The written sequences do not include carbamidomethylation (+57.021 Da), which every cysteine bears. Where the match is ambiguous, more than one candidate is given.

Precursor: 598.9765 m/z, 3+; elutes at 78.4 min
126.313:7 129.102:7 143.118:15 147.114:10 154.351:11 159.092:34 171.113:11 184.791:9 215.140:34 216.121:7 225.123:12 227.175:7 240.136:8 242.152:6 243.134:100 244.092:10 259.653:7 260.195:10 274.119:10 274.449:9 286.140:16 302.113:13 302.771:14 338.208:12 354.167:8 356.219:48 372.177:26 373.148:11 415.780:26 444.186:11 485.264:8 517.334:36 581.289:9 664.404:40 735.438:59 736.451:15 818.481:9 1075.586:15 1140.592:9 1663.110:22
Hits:
1. VADWALGEAM[Oxidation]AFGSLLK: probable
PTMs: oxidation on M10; Elemental formula: C82H127N19O24S; Calculated mass: 1793.9022 Da; Share of listed intensity explained: 38%; Neutral mass: 1793.908 Da
Ions assigned:
  129.102 y1-H2O
  143.118 a2
  147.114 y1
  159.092 W immonium
  171.113 b2
  242.152 internal ALG
  260.195 y2
  286.140 b3
  444.186 internal ADWA
  517.334 y5
  664.404 y6
  735.438 y7
  818.481 y8-CH4SO
  1075.586 y11-CH4SO

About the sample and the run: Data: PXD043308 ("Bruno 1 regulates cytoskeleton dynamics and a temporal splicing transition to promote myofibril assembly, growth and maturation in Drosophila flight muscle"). Sampled organism(s): Drosophila melanogaster. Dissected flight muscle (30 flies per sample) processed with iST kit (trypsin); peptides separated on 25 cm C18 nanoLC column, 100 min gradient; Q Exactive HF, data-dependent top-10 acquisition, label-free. Sample conditions: material: flight muscle. Digestion protease: trypsin. Precursors were fragmented using HCD; instrument: Q Exactive HF.